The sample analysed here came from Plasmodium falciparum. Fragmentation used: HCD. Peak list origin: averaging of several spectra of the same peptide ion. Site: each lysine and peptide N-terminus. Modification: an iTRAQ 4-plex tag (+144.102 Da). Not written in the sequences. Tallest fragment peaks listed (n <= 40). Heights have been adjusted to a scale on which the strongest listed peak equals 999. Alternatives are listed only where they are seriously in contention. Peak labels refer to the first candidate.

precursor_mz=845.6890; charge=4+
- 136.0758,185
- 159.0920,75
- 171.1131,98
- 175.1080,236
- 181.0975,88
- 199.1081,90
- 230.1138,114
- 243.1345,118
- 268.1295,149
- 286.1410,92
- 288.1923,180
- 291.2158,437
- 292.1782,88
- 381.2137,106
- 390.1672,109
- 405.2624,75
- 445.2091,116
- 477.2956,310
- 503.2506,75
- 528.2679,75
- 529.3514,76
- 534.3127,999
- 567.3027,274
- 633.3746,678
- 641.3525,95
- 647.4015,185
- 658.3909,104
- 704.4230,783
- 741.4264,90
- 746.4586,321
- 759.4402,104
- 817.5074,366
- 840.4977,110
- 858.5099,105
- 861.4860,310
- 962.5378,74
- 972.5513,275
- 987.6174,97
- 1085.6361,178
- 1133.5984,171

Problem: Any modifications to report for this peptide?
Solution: Negative.

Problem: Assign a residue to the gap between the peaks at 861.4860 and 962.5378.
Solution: The separation is 101.0518, consistent with threonine (T) at residue mass 101.0477.

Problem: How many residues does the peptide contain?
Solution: Its length is 28 residues.

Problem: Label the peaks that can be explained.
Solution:
291.2158	y1 +K
477.2956	y2 +W
647.4015	y4 +LG
704.4230	y5 +G
817.5074	y6 +L
987.6174	y8 +GI
292.1782	b1 +F
405.2624	b2 +I
633.3746	b4 +EV
746.4586	b5 +I
861.4860	b6 +D
962.5378	b7 +T
1133.5984	b9 +NG
171.1131	internal GI
181.0975	internal PT-18
199.1081	internal PT
243.1345	internal IE
286.1410	internal DGI
136.0758	immonium Y
159.0920	immonium W

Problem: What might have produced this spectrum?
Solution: FIEVIDTNGFEPTYTASTFDGILGLGWK
ID confidence: 99%
Also possible: nothing close

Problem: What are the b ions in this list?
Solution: b1, b2, b4, b5, b6, b7 and b9.